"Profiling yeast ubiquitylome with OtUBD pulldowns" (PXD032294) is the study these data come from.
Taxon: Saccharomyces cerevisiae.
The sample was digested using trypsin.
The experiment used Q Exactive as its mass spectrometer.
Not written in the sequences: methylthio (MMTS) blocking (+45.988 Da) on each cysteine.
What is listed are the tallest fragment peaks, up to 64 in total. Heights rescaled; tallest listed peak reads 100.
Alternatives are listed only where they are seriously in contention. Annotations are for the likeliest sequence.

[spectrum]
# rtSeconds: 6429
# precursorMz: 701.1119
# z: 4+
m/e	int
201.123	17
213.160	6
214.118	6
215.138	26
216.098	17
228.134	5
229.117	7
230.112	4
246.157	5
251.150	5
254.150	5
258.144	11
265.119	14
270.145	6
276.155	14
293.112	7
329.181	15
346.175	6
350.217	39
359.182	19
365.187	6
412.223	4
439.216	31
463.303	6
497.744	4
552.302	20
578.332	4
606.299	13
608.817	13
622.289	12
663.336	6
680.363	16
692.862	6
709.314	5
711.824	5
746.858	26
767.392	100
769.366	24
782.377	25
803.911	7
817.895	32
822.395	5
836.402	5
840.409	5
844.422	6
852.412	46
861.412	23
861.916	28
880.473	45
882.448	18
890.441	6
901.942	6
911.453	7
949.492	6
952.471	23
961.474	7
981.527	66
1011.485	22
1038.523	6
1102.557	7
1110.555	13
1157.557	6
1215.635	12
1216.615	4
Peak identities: 276.155 -> y2, 439.216 -> y3, 552.302 -> y4, 680.363 -> y5, 767.392 -> y6, 880.473 -> y7, 981.527 -> y8, 213.160 -> b2, 350.217 -> b3, 463.303 -> b4, 578.332 -> b5, 949.492 -> b8, 746.858 -> b13++, 782.377 -> b14++, 817.895 -> b15++, 861.412 -> b16++, 961.474 -> b18++, 258.144 -> y2-H2O, 663.336 -> y5-NH3, 852.412 -> b16-H2O++, 901.942 -> b17-H2O++, 952.471 -> b18-H2O++, 201.123 -> internal-VT, 215.138 -> internal-TL, 216.098 -> internal-SQ, 229.117 -> internal-ID, 230.112 -> internal-AAS, 251.150 -> internal-LH, 265.119 -> internal-YE-CO, 293.112 -> internal-YE, 329.181 -> internal-LSQ, 861.916 -> b16++ 13C
Leading candidate: VLHIDKQDHYGGEAASVTLSQLYEK
Confidence in the match: probable
Formula: C124H193N33O41
Error: +5.5 ppm
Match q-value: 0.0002
From protein: Rab GDP-dissociation inhibitor (GDI1, P39958)
Position in protein: 35-59
Measured neutral mass: 2800.418 Da
Order not fixed by the main ion series: V1-L2, K6-D8, H9-E13, E24-K25